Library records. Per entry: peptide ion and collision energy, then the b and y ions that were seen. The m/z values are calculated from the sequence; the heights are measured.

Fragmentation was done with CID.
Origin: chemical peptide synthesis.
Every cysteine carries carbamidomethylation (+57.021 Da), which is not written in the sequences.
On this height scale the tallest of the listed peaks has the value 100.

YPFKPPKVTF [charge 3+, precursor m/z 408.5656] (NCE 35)
166.086:6% y1
261.123:5% b2
267.134:1% y2
317.173:2% b5^2+
344.705:8% y6^2+
365.700:1% b6^2+
482.287:14% y8^2+
529.805:8% b9^2+
530.813:100% y9^2+
536.287:2% b4
591.350:2% y5
688.403:11% y6

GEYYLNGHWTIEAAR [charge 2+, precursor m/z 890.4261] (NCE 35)
317.193:11% y3
350.135:12% b3
446.236:19% y4
467.706:2% b8^2+
492.257:3% y8^2+
513.198:10% b4
520.767:2% y9^2+
559.320:16% y5
560.746:5% b9^2+
577.789:11% y10^2+
611.270:2% b10^2+
626.282:11% b5
634.331:20% y11^2+
660.367:51% y6
667.812:2% b11^2+
715.862:42% y12^2+
732.333:1% b12^2+
740.325:3% b6
767.852:1% b13^2+
797.346:79% b7
803.370:2% b14^2+
846.447:81% y7
861.915:7% y14^2+
934.405:30% b8
983.506:43% y8
1040.527:78% y9
1120.485:29% b9
1154.570:100% y10
1221.532:8% b10
1267.654:37% y11
1334.616:13% b11
1430.718:8% y12
1463.659:15% b12
1534.696:5% b13
1605.733:9% b14

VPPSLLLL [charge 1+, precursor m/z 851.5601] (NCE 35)
494.297:8% b5
607.381:38% b6
655.439:6% y6
720.465:100% b7
752.492:14% y7

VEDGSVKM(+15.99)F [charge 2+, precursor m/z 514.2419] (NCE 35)
166.086:2% y1
229.118:32% b2
313.122:4% y2
344.145:3% b3
400.186:4% y7^2+
401.167:1% b4
431.702:4% b8^2+
441.217:13% y3
464.708:7% y8^2+
488.199:2% b5
540.285:4% y4
587.267:4% b6
627.317:4% y5
684.339:5% y6
715.362:7% b7
799.365:100% y7
862.398:3% b8
928.408:5% y8

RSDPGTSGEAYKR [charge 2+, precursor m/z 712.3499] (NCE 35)
244.140:2% b2
359.167:66% b3
533.270:1% y10^2+
537.314:8% y4
634.299:1% y12^2+
887.385:6% b9
958.422:1% b10
1065.532:100% y10
1121.486:2% b11
1249.581:10% b12
1267.591:1% y12

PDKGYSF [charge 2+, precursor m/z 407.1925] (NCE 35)
166.086:79% y1
213.087:16% b2
253.118:55% y2
281.137:2% b5^2+
324.653:13% b6^2+
341.182:22% b3
358.666:6% y6^2+
398.203:100% b4
416.182:2% y3
473.203:2% y4
561.267:37% b5
601.298:37% y5
648.299:68% b6
716.325:69% y6

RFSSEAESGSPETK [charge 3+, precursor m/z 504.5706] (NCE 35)
248.160:16% y2
339.664:16% b6^2+
353.174:26% y7^2+
377.203:6% y3
404.185:65% b7^2+
417.696:10% y8^2+
447.701:100% b8^2+
453.214:10% y9^2+
474.256:29% y4
476.212:10% b9^2+
478.241:10% b4
519.728:29% b10^2+
561.288:26% y5
568.254:6% b11^2+
607.283:39% b5
618.309:65% y6
632.776:3% b12^2+
678.321:32% b6
683.299:13% b13^2+
705.341:52% y7
807.363:26% b7
834.384:6% y8

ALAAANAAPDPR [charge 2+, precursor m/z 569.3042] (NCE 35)
175.119:3% y1
185.128:2% b2
256.166:3% b3
272.172:77% y2
327.203:5% b4
370.688:4% y7^2+
387.199:2% y3
398.240:10% b5
441.725:1% y9^2+
477.244:14% y10^2+
484.251:100% y4
512.283:7% b6
533.786:2% y11^2+
555.289:45% y5
583.320:15% b7
626.326:13% y6
654.357:51% b8
740.369:20% y7
751.410:3% b9
811.406:13% y8
866.437:69% b10
882.443:6% y9
953.480:4% y10

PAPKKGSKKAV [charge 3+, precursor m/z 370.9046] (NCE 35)
118.086:1% y1
169.097:8% b2
189.123:1% y2
223.160:10% y4^2+
261.674:4% b5^2+
295.187:3% y6^2+
317.218:2% y3
359.235:7% y7^2+
394.245:2% b4
397.748:3% b8^2+
423.282:18% y8^2+
445.313:4% y4
461.795:12% b9^2+
471.808:100% y9^2+
497.314:5% b10^2+
507.327:15% y10^2+
589.367:3% y6
717.462:2% y7

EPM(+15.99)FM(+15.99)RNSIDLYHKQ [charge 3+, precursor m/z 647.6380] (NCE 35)
275.171:12% y2
344.692:29% y5^2+
402.206:18% y6^2+
412.230:18% y3
458.748:12% y7^2+
502.264:6% y8^2+
575.294:35% y4
637.336:18% y10^2+
688.378:18% y5
710.854:12% y11^2+
784.388:24% y12^2+
803.405:100% y6
833.871:6% b13^2+
857.906:6% y13^2+
897.919:35% b14^2+
916.489:12% y7

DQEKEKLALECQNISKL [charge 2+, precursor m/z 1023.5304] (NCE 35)
347.229:7% y3
373.135:4% b3
460.313:1% y4
501.230:4% b4
528.290:1% b9^2+
552.790:2% y9^2+
574.356:4% y5
592.812:1% b10^2+
630.273:10% b5
702.414:3% y6
736.856:3% b12^2+
758.368:9% b6
773.419:3% y13^2+
793.878:9% b13^2+
837.466:18% y14^2+
850.420:11% b14^2+
862.445:26% y7
871.452:13% b7
893.936:9% b15^2+
901.988:7% y15^2+
942.489:20% b8
957.983:100% b16^2+
966.017:59% y16^2+
991.488:57% y8
1055.573:15% b9
1104.572:18% y9
1175.609:28% y10
1184.616:22% b10
1288.693:19% y11
1344.646:5% b11
1416.788:14% y12
1472.705:5% b12
1545.830:7% y13
1586.748:5% b13
1673.925:1% y14
1699.832:10% b14
1786.864:3% b15